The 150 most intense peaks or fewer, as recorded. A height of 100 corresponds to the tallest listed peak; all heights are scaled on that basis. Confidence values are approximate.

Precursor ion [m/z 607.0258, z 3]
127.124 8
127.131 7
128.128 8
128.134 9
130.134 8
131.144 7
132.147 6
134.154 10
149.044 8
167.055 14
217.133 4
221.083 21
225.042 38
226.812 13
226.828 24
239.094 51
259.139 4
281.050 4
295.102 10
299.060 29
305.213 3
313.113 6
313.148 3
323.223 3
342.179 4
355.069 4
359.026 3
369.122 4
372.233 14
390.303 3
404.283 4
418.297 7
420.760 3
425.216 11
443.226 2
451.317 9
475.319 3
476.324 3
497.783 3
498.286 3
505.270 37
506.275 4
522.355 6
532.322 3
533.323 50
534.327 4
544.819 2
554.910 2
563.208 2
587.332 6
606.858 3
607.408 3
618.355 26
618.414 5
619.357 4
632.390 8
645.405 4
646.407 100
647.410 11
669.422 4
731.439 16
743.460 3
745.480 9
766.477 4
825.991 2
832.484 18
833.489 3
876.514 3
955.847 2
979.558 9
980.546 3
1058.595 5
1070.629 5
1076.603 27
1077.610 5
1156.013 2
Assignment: [TMTpro]-IDLPPFTLIGATTR
Posterior probability: 99%
Other possibilities: none
Molecular formula: C78[13C]7H140N18[15N]2O23; Mass error: -1.1 ppm; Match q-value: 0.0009; Neutral mass: 1818.056 Da; Order not fixed by the main ion series: G10-R14
Explained peaks: 127.124 tag reporter, 127.131 tag reporter, 128.128 tag reporter, 128.134 tag reporter, 130.134 tag reporter, 131.144 tag reporter, 132.147 tag reporter, 134.154 tag reporter, 259.139 y2-NH3, 305.213 cleaved tag, 342.179 int(PPF), 390.303 a1, 418.297 b1, 443.226 int(PPFT), 505.270 y5, 506.275 y5 isotope, 533.323 b2, 534.327 b2 isotope, 587.332 y11++, 618.355 y6, 618.414 a3, 619.357 y6 isotope, 646.407 b3, 647.410 b3 isotope, 731.439 y7, 743.460 b4, 832.484 y8, 833.489 y8 isotope, 979.558 y9, 1058.595 y10-H2O, 1076.603 y10, 1077.610 y10 isotope

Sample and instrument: The peptides result from digestion with trypsin. These spectra were measured on Orbitrap Fusion Lumos.